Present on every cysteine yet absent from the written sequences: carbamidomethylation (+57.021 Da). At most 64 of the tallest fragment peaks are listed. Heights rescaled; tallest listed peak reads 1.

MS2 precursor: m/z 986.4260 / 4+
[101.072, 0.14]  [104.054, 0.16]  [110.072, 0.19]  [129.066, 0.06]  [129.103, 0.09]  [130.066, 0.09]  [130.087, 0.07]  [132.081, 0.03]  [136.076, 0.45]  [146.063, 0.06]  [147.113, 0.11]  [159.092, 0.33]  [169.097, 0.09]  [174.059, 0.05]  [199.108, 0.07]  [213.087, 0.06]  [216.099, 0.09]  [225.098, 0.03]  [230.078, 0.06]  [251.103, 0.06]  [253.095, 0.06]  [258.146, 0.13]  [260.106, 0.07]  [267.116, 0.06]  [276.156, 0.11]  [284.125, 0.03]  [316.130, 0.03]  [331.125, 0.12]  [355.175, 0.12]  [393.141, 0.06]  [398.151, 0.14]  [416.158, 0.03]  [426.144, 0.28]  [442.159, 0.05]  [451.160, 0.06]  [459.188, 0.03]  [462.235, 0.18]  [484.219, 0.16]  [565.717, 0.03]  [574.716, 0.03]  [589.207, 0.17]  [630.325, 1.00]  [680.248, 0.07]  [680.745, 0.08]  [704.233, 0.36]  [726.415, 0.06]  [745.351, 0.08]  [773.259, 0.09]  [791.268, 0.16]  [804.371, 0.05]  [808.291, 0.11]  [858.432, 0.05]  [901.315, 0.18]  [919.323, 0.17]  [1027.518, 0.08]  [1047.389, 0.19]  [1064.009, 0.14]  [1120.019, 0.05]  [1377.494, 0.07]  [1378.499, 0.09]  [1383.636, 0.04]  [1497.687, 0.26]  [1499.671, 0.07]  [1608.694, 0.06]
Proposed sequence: [+43.0058]-MDHYDSQQTNDYM[+15.9949]QPEEDWDRDLLLDPAWEK [strong]
Mods: carbamylation on the N-terminus and oxidation on M13; Molecular formula: C169H240N44O62S2; Monoisotopic mass: 3941.6421 Da; Share of listed intensity explained: 56%; Protein: Alpha-actinin-1 (ACTN1, P12814); Residues: 1-31; Protein's organism: Homo sapiens; Measured neutral mass: 3941.675 Da
Fragment assignments:
[101.072, 0.14](immonium Q)  [104.054, 0.16](immonium M)  [110.072, 0.19](immonium H)  [129.066, 0.06](unassigned)  [129.103, 0.09](y(1)-H2O)  [130.066, 0.09](unassigned)  [130.087, 0.07](y(1)-NH3)  [132.081, 0.03](unassigned)  [136.076, 0.45](immonium Y)  [146.063, 0.06](unassigned)  [147.113, 0.11](y(1))  [159.092, 0.33](immonium W)  [169.097, 0.09](PA internal)  [174.059, 0.05](unassigned)  [199.108, 0.07](unassigned)  [213.087, 0.06](DP internal)  [216.099, 0.09](SQ internal)  [225.098, 0.03](DH-CO internal)  [230.078, 0.06](ND internal)  [251.103, 0.06](unassigned)  [253.095, 0.06](DH internal)  [258.146, 0.13](y(2)-H2O)  [260.106, 0.07](unassigned)  [267.116, 0.06](unassigned)  [276.156, 0.11](y(2))  [284.125, 0.03](DPA internal)  [316.130, 0.03](WE internal)  [331.125, 0.12](DSQ internal)  [355.175, 0.12](PAW internal)  [393.141, 0.06](NDY internal)  [398.151, 0.14](unassigned)  [416.158, 0.03](DHY internal)  [426.144, 0.28](unassigned)  [442.159, 0.05](unassigned)  [451.160, 0.06](unassigned)  [459.188, 0.03](unassigned)  [462.235, 0.18](y(3))  [484.219, 0.16](PAWE internal)  [565.717, 0.03](unassigned)  [574.716, 0.03](unassigned)  [589.207, 0.17](unassigned)  [630.325, 1.00](y(5))  [680.248, 0.07](unassigned)  [680.745, 0.08](b(11)-H2O^2)  [704.233, 0.36](unassigned)  [726.415, 0.06](unassigned)  [745.351, 0.08](y(6))  [773.259, 0.09](unassigned)  [791.268, 0.16](unassigned)  [804.371, 0.05](unassigned)  [808.291, 0.11](unassigned)  [858.432, 0.05](y(7))  [901.315, 0.18](unassigned)  [919.323, 0.17](unassigned)  [1027.518, 0.08](unassigned)  [1047.389, 0.19](unassigned)  [1064.009, 0.14](y(17)^2)  [1120.019, 0.05](unassigned)  [1377.494, 0.07](unassigned)  [1378.499, 0.09](b(11))  [1383.636, 0.04](unassigned)  [1497.687, 0.26](unassigned)  [1499.671, 0.07](unassigned)  [1608.694, 0.06](unassigned)

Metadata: Sample origin: Homo sapiens. Shotgun proteomics response profiling of colon carcinoma cell lines treated with anticancer metallodrugs, to infer global mechanisms of action by functional protein groups. This subset holds cytoplasmic proteome runs of SW480 cells treated with the ruthenium-containing drug KP1537, in three replicates with two injections each. Protease used: trypsin. Fragmentation type: HCD.